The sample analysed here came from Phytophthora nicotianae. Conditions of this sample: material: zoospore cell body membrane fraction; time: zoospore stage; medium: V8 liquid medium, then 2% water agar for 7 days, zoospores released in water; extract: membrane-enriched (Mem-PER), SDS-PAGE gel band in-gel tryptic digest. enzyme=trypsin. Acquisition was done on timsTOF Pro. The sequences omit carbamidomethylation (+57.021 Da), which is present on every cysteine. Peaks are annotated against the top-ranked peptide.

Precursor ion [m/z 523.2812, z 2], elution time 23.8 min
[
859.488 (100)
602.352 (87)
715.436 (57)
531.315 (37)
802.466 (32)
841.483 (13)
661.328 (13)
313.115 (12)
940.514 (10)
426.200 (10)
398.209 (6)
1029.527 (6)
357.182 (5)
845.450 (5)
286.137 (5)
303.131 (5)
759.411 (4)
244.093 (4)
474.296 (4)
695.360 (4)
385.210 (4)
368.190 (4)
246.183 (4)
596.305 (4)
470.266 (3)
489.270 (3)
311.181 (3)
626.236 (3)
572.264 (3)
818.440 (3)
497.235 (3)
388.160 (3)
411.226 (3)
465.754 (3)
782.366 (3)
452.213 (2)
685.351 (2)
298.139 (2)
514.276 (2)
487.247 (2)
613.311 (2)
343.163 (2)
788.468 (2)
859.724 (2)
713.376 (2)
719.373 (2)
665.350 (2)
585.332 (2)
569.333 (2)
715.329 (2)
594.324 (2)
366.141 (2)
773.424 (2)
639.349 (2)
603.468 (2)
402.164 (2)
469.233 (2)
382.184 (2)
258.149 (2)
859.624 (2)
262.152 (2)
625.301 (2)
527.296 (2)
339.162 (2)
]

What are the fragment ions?
mz,ion
244.093,b3
246.183,y2
313.115,b4-H2O
385.210,GLDV internal
426.200,b5-H2O
474.296,y4
497.235,b6-H2O
514.276,prec-H2O^2
531.315,y5
572.264,b7
585.332,y6-NH3
602.352,y6
685.351,b8
715.436,y7
782.366,b9-H2O
802.466,y8
841.483,y9-H2O
859.488,y9

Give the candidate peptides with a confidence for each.
1. DAGSIAGLDVK | very high

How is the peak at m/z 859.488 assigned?
m/z 859.488 is assigned as y9, that is, the last 9 residues (GSIAGLDVK), charge 1+.